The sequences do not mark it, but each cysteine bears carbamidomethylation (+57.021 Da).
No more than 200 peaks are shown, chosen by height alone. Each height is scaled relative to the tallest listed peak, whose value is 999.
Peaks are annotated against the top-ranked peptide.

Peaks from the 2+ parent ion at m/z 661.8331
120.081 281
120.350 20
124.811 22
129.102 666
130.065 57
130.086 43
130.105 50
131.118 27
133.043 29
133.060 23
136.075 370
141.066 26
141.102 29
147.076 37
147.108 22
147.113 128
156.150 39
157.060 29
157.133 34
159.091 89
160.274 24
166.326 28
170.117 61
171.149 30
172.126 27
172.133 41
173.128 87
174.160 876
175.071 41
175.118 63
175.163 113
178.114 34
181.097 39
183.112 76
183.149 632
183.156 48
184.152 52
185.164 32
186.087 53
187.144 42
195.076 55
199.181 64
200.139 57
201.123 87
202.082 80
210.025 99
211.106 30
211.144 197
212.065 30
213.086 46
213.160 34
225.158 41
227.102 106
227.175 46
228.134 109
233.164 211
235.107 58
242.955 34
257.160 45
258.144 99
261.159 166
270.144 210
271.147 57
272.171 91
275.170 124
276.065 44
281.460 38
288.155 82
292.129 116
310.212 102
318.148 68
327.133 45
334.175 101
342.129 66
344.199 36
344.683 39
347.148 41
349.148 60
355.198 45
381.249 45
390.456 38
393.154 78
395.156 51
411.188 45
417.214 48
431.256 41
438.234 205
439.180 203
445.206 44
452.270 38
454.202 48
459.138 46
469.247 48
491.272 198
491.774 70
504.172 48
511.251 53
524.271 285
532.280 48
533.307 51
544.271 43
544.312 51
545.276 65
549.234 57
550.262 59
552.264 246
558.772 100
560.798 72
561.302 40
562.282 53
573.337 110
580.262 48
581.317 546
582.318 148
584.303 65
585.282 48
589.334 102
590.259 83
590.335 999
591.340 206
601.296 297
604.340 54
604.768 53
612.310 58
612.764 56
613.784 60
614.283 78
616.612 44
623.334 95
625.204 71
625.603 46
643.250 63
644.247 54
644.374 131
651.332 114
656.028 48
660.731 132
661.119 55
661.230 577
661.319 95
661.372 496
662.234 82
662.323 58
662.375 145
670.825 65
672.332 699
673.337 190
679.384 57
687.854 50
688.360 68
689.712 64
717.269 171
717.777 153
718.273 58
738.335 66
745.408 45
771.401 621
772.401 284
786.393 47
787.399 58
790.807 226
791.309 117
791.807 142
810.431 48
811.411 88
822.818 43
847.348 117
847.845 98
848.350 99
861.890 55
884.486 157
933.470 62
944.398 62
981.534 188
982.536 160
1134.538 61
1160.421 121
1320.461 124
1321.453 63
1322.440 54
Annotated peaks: 672.33 -> y_5 | 129.10 -> y_1-H2O | 771.40 -> y_6 | 136.08 -> imm Y | 601.30 -> y_4 | 524.27 -> a_5 | 772.40 -> y_6 13C | 552.26 -> b_5 | 438.23 -> y_3 | 439.18 -> b_4 | 491.27 -> y_8++ | 673.34 -> y_5 13C | 981.53 -> y_8 | 982.54 -> y_8 13C | 884.49 -> y_7 | 147.11 -> y_1 | 275.17 -> y_2 | 651.33 -> b_6 | 310.21 -> int. PIV | 334.18 -> int. VAY | 258.14 -> y_2-NH3 | 623.33 -> a_6 | 491.77 -> y_8++ 13C | 342.13 -> b_3 | 195.08 -> b_2-H2O | 544.31 -> int. PIVAY | 130.11 -> y_1-H2O 13C | 213.09 -> b_2 | 381.25 -> int. PIVA | 411.19 -> a_4 | 257.16 -> y_2-H2O | 130.09 -> y_1-NH3
Call: [Gln->pyro-Glu]-QTEPIVAYYQK [0.99]
Calculated mass: 1321.6554 Da
Precursor mass error: -2.8 ppm
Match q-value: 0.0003
Protein: Adenylate kinase (ADK1, Q5A4Q1)
Residues: 212-222
Taxon: Candida albicans
Residues the ladder does not order: Q1-T2

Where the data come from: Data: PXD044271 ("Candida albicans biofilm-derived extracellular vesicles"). This sample is of Candida albicans origin. Sample conditions: strain: SC5314; material: biofilm-derived extracellular vesicles; medium: RPMI 1640 with HEPES; time: 48 h biofilm growth. The proteins had been digested by trypsin. Instrument: Q Exactive HF.